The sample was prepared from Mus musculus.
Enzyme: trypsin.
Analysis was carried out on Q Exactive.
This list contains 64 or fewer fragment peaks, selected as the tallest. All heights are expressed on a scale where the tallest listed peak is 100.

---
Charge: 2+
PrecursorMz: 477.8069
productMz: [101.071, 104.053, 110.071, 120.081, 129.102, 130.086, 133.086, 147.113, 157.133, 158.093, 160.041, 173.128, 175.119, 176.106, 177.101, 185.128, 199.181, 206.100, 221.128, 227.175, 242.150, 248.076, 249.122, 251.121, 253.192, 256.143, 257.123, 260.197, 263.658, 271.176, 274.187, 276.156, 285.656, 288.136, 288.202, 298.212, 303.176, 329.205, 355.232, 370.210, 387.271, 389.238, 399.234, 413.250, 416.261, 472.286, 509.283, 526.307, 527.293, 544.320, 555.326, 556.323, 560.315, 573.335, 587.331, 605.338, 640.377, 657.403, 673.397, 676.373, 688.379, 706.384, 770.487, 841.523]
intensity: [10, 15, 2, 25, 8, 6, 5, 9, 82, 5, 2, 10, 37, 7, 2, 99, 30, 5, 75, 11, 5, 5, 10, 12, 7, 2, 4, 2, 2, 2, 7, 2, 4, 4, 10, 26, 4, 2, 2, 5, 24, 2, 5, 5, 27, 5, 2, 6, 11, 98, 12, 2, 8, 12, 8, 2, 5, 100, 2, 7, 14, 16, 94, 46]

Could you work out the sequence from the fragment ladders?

The neutral mass of the precursor (m/z 477.8069, 2+) is 953.599 Da.

The y ladder begins at 19.018 (water plus a proton) and is read from the C-terminus:
y1 175.119: +156.101 = R
y2 288.202: +113.083 = L/I
y3 416.261: +128.059 = Q
y4 544.320: +128.059 = Q
y5 657.403: +113.083 = L/I
y6 770.487: +113.084 = L/I
y7 841.523: +71.036 = A
Delta (MH+ - last y): 113.08 = L/I

With a proton (1.007) as the starting point, the b ladder from the N-terminus reads:
b2 185.128: +184.121 = possibly A + L/I (order not shown)
b3 298.212: +113.084 = L/I

So the match is LALLQQLR, and its mass works out to 953.602 Da. Note that the steps do not separate L from I.

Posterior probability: 0.99
What each peak is:
- 657.403: y5
- 185.128: b2
- 544.320: y4
- 770.487: y6
- 157.133: a2
- 841.523: y7
- 175.119: y1
- 199.181: int LL-CO
- 416.261: y3
- 298.212: b3
- 227.175: int LL
- 527.293: y4-NH3
- 101.071: Q immonium
- 288.202: y2
- 526.307: y4-H2O
- 158.093: y1-NH3
- 370.210: int LQQ
- 640.377: y5-NH3
- 242.150: int LQ
- 399.234: y3-NH3
- 257.123: int QQ
- 329.205: y5++
- 271.176: y2-NH3
- 355.232: int LLQ